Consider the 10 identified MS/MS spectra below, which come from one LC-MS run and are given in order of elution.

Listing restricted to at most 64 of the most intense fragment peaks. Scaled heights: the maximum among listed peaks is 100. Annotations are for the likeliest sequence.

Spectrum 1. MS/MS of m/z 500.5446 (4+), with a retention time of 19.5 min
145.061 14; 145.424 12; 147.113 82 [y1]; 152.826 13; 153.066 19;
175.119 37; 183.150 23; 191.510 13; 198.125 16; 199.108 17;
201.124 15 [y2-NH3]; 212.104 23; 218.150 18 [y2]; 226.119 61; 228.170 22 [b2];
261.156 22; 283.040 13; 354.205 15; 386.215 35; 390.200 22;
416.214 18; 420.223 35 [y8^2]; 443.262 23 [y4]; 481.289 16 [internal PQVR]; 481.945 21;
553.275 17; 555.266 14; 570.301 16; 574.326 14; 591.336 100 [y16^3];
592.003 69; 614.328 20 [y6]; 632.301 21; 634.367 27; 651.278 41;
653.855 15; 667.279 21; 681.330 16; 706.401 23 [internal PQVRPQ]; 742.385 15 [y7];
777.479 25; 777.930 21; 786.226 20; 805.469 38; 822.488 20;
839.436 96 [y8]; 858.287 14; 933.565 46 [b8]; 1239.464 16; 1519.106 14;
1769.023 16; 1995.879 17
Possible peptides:
1. VKPQVRPQVKPQGNPQAK	90%
Precursor error: +0.3 ppm
Explained intensity: 37%
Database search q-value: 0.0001
Protein: WW domain binding protein 4 (wbp4, A0A671V4J7)
Protein positions: 100-117
Order taken from the database: V1-K2, P3-Q8, V9-K10, G13-N14, P15-Q16

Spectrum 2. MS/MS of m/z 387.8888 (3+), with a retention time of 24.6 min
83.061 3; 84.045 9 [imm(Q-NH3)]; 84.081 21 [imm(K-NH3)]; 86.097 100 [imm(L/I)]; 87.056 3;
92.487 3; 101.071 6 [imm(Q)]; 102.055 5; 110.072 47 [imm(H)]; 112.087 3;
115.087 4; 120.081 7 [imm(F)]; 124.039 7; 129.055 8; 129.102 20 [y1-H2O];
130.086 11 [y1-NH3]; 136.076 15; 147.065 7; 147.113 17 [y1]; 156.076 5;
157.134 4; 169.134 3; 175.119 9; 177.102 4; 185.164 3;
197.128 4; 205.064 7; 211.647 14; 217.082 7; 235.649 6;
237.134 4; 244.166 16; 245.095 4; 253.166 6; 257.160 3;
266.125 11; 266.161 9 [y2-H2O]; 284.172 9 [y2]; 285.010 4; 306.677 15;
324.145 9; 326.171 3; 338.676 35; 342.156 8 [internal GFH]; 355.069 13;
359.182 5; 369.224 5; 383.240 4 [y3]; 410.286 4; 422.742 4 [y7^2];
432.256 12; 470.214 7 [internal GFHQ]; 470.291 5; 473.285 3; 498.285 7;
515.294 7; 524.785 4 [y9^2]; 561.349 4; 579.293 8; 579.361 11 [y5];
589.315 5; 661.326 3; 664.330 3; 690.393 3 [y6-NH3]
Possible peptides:
1. IGFHQPVVHK	99%
Precursor error: -0.8 ppm
Explained intensity: 48%
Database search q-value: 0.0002
Protein: thiopurine S-methyltransferase (LOC115578729, A0A671VXK9)
Protein positions: 53-62
Order taken from the database: G2-F3, H4-Q5, P6-V7

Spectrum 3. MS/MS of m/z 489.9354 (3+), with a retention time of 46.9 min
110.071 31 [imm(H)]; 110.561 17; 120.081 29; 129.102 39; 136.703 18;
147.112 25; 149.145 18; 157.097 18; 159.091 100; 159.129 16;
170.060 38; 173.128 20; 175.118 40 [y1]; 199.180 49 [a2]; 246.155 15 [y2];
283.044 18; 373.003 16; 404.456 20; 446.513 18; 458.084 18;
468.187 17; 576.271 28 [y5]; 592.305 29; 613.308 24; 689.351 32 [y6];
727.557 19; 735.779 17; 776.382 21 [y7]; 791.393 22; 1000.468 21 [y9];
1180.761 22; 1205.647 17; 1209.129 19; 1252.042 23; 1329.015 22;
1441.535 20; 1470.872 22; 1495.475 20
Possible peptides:
1. ILQLSHSLNSEAR	99%
Precursor error: +0.2 ppm
Explained intensity: 25%
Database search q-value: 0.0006
Order taken from the database: I1-L4, S5-H6, N9-E11

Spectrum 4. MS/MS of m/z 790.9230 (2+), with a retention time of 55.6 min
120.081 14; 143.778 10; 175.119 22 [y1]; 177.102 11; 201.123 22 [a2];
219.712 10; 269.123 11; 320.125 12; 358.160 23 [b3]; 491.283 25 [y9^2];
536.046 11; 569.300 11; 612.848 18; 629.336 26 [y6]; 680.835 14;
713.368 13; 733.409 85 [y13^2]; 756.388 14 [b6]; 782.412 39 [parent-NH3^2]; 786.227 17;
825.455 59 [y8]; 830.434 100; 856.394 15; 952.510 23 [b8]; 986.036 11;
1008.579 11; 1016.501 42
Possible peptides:
1. DLEIERPVPGSNVR	90%
Precursor error: -0.2 ppm
Explained intensity: 51%
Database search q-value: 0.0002
Protein: N-myc downstream regulated 1a (NDRG1, A0A671Y858)
Protein positions: 248-261
Order taken from the database: L2-E3, I4-E5, P7-V8, P9-V13

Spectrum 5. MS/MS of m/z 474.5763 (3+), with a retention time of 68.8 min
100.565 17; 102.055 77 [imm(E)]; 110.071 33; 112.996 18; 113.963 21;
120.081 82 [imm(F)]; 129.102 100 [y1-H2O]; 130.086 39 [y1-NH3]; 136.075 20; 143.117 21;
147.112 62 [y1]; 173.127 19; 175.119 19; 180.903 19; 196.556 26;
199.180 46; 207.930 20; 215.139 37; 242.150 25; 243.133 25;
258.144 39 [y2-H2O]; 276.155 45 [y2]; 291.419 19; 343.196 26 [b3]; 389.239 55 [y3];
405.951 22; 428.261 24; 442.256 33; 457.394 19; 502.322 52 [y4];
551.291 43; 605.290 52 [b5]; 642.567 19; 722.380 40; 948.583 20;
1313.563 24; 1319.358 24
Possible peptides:
1. KVDFDEGELLEK	99%
Precursor error: -1.1 ppm
Explained intensity: 49%
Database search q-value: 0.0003
Protein: Eukaryotic translation initiation factor 2 subunit 2 (EIF2S2, A0A671VTR2)
Protein positions: 154-165
Order taken from the database: K1-D3, F4-D5, E6-E8

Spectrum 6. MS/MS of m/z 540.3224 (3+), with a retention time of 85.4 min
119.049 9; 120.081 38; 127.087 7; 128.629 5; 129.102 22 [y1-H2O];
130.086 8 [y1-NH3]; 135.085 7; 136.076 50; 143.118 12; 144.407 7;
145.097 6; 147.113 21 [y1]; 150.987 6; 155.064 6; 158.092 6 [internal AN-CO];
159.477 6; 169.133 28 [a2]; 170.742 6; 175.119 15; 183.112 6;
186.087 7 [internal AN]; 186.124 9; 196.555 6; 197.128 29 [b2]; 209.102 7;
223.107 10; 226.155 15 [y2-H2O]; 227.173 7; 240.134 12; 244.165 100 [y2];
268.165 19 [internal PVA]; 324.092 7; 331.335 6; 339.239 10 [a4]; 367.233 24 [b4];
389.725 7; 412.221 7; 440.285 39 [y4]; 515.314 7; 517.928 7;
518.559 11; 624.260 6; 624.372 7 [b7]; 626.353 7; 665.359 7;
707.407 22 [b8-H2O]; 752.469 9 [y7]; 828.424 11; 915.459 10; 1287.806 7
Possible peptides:
1. VPVAVSATAANVVPVPK	90%
Precursor error: -0.0 ppm
Explained intensity: 52%
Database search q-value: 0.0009
Protein: Testin (TES, A0A671V1X9)
Protein positions: 162-178
Order taken from the database: V1-P2, V3-A4, V5-A7, T8-A10, N11-V13, P14-V15

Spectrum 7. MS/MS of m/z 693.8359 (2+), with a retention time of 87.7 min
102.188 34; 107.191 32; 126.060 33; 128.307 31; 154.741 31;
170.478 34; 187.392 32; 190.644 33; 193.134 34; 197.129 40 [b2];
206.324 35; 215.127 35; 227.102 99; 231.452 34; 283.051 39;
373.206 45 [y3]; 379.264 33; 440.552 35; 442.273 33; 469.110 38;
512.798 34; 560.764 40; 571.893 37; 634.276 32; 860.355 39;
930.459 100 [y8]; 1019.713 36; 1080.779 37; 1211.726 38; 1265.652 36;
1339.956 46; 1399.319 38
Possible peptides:
1. VPEMPEISMPEK	90%
Precursor error: +0.1 ppm
Explained intensity: 15%
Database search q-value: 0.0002
Protein: Vitellogenin domain-containing protein (apobb.1, A0A671W886)
Protein positions: 964-975
Order taken from the database: V1-P2, E3-M4, P5-M9, P10-K12

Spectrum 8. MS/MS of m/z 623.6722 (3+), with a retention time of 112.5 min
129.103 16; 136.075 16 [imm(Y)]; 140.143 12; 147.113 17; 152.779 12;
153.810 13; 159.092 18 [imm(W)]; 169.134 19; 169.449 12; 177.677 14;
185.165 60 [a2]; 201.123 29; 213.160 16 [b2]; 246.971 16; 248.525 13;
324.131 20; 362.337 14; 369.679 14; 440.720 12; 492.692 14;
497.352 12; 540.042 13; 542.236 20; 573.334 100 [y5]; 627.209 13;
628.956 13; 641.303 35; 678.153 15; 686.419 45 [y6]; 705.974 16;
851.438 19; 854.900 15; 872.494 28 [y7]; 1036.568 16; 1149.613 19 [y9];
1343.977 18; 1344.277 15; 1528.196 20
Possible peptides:
1. IVEIQHNYWIGLVER	90%
Precursor error: +0.2 ppm
Explained intensity: 38%
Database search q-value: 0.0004
Protein: Asialoglycoprotein receptor-like 1 (LOC115581781, A0A671X8R6)
Protein positions: 171-185
Order taken from the database: I1-V2, E3-H6, N7-Y8, G11-R15

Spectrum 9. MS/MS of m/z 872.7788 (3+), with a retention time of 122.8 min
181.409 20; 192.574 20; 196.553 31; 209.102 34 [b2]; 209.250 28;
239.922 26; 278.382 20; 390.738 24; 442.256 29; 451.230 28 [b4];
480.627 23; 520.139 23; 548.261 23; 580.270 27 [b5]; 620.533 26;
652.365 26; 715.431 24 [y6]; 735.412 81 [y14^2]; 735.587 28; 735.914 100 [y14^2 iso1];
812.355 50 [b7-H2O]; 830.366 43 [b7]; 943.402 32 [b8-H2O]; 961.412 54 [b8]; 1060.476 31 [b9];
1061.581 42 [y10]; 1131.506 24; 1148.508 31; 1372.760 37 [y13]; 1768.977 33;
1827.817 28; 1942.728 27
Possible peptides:
1. HAEIEYSMVSPPTISTSAIDLNLK	90%
Precursor error: -0.3 ppm
Explained intensity: 54%
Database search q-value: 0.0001
Protein: Bactericidal permeability-increasing protein (LOC115583869, A0A671Z349)
Protein positions: 217-240
Order taken from the database: H1-A2, E3-I4, Y6-S7, P12-I14, S15-A18, I19-K24

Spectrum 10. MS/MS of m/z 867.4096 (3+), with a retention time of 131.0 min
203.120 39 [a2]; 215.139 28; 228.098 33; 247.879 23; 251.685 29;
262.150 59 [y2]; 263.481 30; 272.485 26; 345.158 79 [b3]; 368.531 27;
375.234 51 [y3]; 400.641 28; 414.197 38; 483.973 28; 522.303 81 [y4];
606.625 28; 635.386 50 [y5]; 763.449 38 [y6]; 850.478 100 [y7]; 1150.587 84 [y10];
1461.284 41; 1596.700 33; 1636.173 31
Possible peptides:
1. MVNISEQFGPTDMGNESQIFISR	90%
Precursor error: +0.9 ppm
Explained intensity: 58%
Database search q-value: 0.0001
Protein: Rab GDP dissociation inhibitor (GDI2, A0A671WL85)
Protein positions: 377-399
Order taken from the database: M1-N3, I4-M13, G14-E16, S22-R23

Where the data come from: The biological material was derived from Sparus aurata. Label-free shotgun proteomics of gilthead seabream liver to characterise the hepatic stress response. Three separate trials (overcrowding, repeated net handling with air exposure, and hypoxia) each compared a control group with a challenged group in triplicate tanks, with two fish sampled per tank. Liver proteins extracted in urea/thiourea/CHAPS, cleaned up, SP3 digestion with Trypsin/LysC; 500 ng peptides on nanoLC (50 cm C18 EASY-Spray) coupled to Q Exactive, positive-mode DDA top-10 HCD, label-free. Conditions of this sample: material: liver; trial: overcrowding; time: 54 days. The digestion used trypsin. These spectra were measured on Q Exactive.